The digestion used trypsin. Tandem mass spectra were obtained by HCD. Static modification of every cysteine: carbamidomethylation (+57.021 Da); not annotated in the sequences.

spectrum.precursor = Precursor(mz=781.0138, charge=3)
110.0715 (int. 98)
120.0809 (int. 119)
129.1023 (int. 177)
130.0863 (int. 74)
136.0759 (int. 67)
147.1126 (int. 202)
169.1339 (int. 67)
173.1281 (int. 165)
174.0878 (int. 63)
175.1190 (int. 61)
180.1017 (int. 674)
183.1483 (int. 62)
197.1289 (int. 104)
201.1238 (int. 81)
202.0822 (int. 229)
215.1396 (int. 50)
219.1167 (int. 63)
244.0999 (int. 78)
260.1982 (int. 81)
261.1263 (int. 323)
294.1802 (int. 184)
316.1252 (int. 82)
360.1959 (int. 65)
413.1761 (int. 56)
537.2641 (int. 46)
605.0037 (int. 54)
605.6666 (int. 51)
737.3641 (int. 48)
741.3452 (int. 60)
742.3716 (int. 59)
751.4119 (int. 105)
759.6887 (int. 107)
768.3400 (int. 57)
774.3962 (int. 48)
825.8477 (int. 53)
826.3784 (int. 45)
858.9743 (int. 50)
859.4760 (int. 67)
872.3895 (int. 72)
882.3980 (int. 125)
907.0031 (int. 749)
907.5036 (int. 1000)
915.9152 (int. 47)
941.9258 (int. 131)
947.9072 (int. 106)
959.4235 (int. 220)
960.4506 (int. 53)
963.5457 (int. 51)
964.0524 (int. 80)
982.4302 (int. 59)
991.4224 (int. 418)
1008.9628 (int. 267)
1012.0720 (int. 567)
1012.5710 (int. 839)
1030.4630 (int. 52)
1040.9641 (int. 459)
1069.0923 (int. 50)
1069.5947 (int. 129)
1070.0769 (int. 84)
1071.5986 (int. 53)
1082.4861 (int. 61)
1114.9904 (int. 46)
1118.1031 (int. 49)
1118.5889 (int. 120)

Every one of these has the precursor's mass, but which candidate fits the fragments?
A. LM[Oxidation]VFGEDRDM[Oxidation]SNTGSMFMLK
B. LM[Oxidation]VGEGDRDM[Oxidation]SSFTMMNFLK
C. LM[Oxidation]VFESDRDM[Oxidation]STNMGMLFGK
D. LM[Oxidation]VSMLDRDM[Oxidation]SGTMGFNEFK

Pick D, LM[Oxidation]VSMLDRDM[Oxidation]SGTMGFNEFK. How many b and y ions does each candidate match? 6 for A, 6 for B, 5 for C and 14 for D.

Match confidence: 0.98
Peak annotations:
147.11 y1
294.18 y2
537.26 y4
741.35 y6
872.39 y7
1030.46 y9
768.34 y13^2+
825.85 y14^2+
882.40 y15^2+
947.91 y16^2+
991.42 y17^2+
1040.96 y18^2+
261.13 b2
360.20 b3
129.10 y1-H2O
130.09 y1-NH3
915.92 y16-CH4SO^2+
959.42 y17-CH4SO^2+
982.43 y17-H2O^2+
1008.96 y18-CH4SO^2+
197.13 b2-CH4SO
120.08 immonium F